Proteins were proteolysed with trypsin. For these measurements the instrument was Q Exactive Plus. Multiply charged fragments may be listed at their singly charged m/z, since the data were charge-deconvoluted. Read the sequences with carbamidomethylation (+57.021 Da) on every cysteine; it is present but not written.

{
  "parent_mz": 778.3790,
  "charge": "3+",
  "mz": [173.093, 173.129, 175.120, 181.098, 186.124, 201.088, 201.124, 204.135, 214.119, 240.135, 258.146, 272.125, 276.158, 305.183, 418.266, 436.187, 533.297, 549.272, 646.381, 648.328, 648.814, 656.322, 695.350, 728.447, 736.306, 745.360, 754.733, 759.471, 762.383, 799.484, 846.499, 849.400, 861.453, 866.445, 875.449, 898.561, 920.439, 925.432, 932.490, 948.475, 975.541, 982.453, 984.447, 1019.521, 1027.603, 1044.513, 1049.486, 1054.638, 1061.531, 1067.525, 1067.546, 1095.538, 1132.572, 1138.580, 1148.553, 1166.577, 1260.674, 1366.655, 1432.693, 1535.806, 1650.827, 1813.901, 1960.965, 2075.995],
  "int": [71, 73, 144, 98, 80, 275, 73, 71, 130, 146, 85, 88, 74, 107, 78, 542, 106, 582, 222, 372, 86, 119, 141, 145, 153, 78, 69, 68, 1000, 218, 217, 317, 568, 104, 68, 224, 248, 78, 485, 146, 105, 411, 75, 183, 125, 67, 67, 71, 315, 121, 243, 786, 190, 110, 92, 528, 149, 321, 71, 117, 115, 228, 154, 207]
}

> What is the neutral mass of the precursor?
Neutral mass: 2332.115 Da; formula: (m/z − 1.00728) × 3.

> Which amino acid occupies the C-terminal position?
The residue is lysine (K).

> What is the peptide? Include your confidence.
GTVDFYDM(ox)KGDLESILDLTGK (prob. 99%)

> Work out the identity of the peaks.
{"y2+": 204.135, "y3+": 305.183, "y4+": 418.266, "y5+": 533.297, "y6+": 646.381, "y7+": 759.471, "y8+": 846.499, "y9+": 975.541, "y12+": 1260.674, "y14+": 1535.806, "y15+": 1650.827, "y16+": 1813.901, "y17+": 1960.965, "y18+": 2075.995, "b3+": 258.146, "y2-H2O+": 186.124, "y4-NH3++": 201.124, "b3-H2O+": 240.135}

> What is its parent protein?
Phenylalanine--tRNA ligase beta subunit (pheT, A0A7H8UHN9), residues 610 to 630.